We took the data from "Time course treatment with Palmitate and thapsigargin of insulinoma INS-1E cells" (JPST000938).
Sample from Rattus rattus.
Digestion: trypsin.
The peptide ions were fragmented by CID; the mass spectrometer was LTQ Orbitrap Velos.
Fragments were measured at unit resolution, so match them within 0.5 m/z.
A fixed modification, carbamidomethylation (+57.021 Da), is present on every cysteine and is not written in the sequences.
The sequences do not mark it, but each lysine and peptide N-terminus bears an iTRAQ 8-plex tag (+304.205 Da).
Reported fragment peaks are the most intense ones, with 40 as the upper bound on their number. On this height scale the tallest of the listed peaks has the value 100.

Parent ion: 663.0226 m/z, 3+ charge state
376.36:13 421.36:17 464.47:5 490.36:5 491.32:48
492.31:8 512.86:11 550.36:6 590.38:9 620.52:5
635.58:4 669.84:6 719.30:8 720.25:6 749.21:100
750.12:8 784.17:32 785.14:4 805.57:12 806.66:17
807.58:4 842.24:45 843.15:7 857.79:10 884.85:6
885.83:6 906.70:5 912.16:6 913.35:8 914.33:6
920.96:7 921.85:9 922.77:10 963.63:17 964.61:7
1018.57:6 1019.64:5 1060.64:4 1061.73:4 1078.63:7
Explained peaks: 421.36 y3+, 550.36 y4+, 805.57 y7+, 906.70 y8+, 963.63 y9+, 1078.63 y10+, 749.21 y13++, 806.66 y14++, 376.36 b1+, 491.32 b2+, 590.38 b3+, 512.86 b6++, 620.52 b9++, 719.30 b11++, 784.17 b12++, 857.79 b13++, 1060.64 y10-H2O+, 492.31 b2+ isotope, 964.61 y9+ isotope
Likeliest peptide: ADVYRDGTGVVEFVR, 99%
PTMs: only the fixed ones; Molecular formula: C81[13C]7H139N24[15N]O27; Theoretical neutral mass: 1986.0477 Da; Intensity explained: 67%; Backbone bonds with an ion: 11 of 14; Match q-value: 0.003; Neutral mass: 1986.046 Da; Cleavage: one end was not made by the enzyme